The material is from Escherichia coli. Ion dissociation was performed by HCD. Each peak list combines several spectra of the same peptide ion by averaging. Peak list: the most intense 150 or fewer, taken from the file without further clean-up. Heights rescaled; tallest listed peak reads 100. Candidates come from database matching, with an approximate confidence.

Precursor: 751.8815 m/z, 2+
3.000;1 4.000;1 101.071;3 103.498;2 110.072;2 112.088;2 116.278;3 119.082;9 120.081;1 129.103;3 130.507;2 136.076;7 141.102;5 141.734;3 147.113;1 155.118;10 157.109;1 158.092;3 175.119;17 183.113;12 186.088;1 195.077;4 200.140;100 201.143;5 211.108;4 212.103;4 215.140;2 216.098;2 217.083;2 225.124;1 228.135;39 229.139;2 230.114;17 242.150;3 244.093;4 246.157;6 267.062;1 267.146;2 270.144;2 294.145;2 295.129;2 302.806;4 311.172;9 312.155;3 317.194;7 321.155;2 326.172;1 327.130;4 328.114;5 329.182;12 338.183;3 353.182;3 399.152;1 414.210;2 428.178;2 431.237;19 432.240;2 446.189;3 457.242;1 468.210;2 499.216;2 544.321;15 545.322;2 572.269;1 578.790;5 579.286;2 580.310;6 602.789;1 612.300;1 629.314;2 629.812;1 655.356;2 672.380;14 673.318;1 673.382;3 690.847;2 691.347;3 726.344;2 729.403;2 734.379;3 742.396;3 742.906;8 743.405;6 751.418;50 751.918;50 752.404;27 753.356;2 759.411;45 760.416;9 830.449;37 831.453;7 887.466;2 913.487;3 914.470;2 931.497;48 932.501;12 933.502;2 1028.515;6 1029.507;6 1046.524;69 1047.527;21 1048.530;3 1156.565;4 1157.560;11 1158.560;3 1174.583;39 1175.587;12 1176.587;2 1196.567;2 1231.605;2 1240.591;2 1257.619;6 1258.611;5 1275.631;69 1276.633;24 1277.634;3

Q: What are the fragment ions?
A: 175.119 is y1 | 246.157 is y2 | 317.194 is y3 | 431.237 is y4 | 544.321 is y5 | 672.380 is y6 | 759.411 is y7 | 830.449 is y8 | 931.497 is y9 | 1046.524 is y10 | 1174.583 is y11 | 1275.631 is y12 | 228.135 is b2 | 329.182 is b3 | 457.242 is b4 | 572.269 is b5 | 673.318 is b6 | 1257.619 is b12 | 157.109 is y1-H2O | 158.092 is y1-NH3 | 414.210 is y4-NH3 | 655.356 is y6-NH3 | 913.487 is y9-H2O | 914.470 is y9-NH3 | 1028.515 is y10-H2O | 1156.565 is y11-H2O | 1157.560 is y11-NH3 | 578.790 is y11-H2O^2 | 629.314 is y12-H2O^2 | 211.108 is b2-NH3 | 311.172 is b3-H2O | 312.155 is b3-NH3 | 726.344 is b7-H2O | 1240.591 is b12-NH3 | 200.140 is a2 | 186.088 is internal NA | 212.103 is internal TQ-H2O | 215.140 is internal IT | 216.098 is internal SQ | 217.083 is internal DT | 230.114 is internal TQ | 242.150 is internal QI | 244.093 is internal QD | 446.189 is internal TQDT | 101.071 is Imm-Q | 112.088 is Imm-R-NH3 | 201.143 is a2+i | 229.139 is b2+i | 432.240 is y4+i | 545.322 is y5+i | 579.286 is y11-H2O^2+i | 629.812 is y12-H2O^2+i | 673.382 is y6+i | 760.416 is y7+i | 831.453 is y8+i | 932.501 is y9+i | 933.502 is y9+2i | 1029.507 is y10-H2O+i | 1047.527 is y10+i | 1048.530 is y10+2i | 1158.560 is y11-NH3+i | 1175.587 is y11+i | 1176.587 is y11+2i | 1258.611 is b12+i | 1276.633 is y12+i | 1277.634 is y12+2i

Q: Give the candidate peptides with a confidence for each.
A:
#1 NITQDTASQINAAR - 0.99

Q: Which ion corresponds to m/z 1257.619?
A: The annotation at m/z 1257.619 is b12, which stands for the first 12 residues (NITQDTASQINA), charge 1+.

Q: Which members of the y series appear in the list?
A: y1, y2, y3, y4, y5, y6, y7, y8, y9, y10, y11 and y12.

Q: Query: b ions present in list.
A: b2, b3, b4, b5, b6 and b12.